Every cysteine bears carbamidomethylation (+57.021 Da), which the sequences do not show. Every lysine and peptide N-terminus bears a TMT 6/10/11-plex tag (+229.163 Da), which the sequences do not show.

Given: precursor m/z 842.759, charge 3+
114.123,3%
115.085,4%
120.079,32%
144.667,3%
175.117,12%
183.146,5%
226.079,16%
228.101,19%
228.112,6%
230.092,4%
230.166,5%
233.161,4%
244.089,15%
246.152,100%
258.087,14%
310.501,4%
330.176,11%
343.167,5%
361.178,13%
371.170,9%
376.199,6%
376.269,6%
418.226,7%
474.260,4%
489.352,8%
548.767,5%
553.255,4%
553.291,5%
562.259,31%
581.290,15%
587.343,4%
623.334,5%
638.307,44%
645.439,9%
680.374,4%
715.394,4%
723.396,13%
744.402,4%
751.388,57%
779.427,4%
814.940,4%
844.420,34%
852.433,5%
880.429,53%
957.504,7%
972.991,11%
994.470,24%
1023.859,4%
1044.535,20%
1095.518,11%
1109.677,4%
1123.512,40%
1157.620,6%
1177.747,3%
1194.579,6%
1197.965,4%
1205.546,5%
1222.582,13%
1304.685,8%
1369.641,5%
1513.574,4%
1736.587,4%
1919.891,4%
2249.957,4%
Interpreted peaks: y1 = 175.117; y2 = 246.152; y3 = 361.178; y4 = 474.260; y5 = 587.343; y7 = 844.420; y8 = 957.504; y9 = 1044.535; y10 = 1157.620; y11 = 1304.685; b2 = 418.226; b3 = 581.290; b4 = 638.307; b5 = 751.388; b6 = 880.429; b7 = 994.470; b8 = 1123.512; b9 = 1222.582; b10 = 1369.641; y3-H2O = 343.167; b9-NH3 = 1205.546; a3 = 553.291; a5 = 723.396; a6 = 852.433; a8 = 1095.518; a9 = 1194.579; internal EN-H2O = 226.079; internal PC-CO = 230.092; internal EN = 244.089; internal PC = 258.087; internal LPC = 371.170; F immonium = 120.079; intact tag = 230.166
Rank 1: GMYGIENEVFLSLPCILN(deam)AR (near certain, 99%)
Chemical formula: C110[13C]4H181N26[15N]O33S2 | Explained intensity: 76% | Bond coverage: 17 of 19 | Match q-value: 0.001 | Protein match: L-lactate dehydrogenase B chain (Ldhb, P16125) | Position in protein: 280-299 | Species: Mus musculus | Measured neutral mass: 2525.255 Da

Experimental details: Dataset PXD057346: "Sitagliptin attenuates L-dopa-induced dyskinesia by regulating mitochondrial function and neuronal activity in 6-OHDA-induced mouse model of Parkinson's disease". This sample is of Mus musculus origin. Sample conditions: run type: fraction series; material: striatum; mixed conditions: vehicle + L-dopa and sitagliptin + L-dopa; fraction: fraction 11. Protease: trypsin. Recorded with HCD fragmentation (instrument: Orbitrap Exploris 240).